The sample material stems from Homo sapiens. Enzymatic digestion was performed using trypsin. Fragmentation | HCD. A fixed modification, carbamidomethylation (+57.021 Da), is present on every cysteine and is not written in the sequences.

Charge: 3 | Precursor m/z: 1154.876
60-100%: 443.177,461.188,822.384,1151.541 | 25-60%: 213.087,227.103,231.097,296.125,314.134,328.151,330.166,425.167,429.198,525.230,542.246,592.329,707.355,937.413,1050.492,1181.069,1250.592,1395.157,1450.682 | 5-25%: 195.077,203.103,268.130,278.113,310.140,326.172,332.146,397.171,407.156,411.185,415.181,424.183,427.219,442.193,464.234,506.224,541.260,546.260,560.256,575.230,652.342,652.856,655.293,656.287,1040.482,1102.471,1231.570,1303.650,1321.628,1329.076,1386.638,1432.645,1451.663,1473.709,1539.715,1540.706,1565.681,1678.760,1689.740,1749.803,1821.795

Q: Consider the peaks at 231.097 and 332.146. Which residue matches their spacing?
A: The peaks are 101.049 apart, matching threonine (T) with residue mass 101.048.

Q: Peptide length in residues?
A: It contains 32 residues.

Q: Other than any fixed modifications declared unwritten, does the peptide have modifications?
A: Yes, this peptide has deamidation on N26.

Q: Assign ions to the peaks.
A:
464.23 → y4
592.33 → y5
707.36 → y6
822.38 → y7
937.41 → y8
1050.49 → y9
1151.54 → y10
1250.59 → y11
1321.63 → y12
1450.68 → y13
1181.07 → y22²⁺
1395.16 → y26²⁺
231.10 → b2
332.15 → b3
461.19 → b4
560.26 → b5
1102.47 → b10
1303.65 → y12-H2O
1386.64 → y26-NH3²⁺
213.09 → b2-H2O
314.13 → b3-H2O
443.18 → b4-H2O
542.25 → b5-H2O
656.29 → b6-H2O
203.10 → a2
227.10 → int. PE
310.14 → int. PET-H2O
326.17 → int. PEV
328.15 → int. PET
330.17 → int. TEV
415.18 → int. DEAV
427.22 → int. TPEV
429.20 → int. PETT
442.19 → int. NPET
541.26 → int. PEVTN
655.29 → int. PETTPE

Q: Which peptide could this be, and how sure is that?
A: ETTEVNPETTPEVTNAALDEAVTIDN[Deamidated]DKDTTK
Match confidence: 0.99

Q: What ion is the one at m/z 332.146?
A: The peak at m/z 332.146 is the ion b3, which here means the first 3 residues (ETT), charge 1+.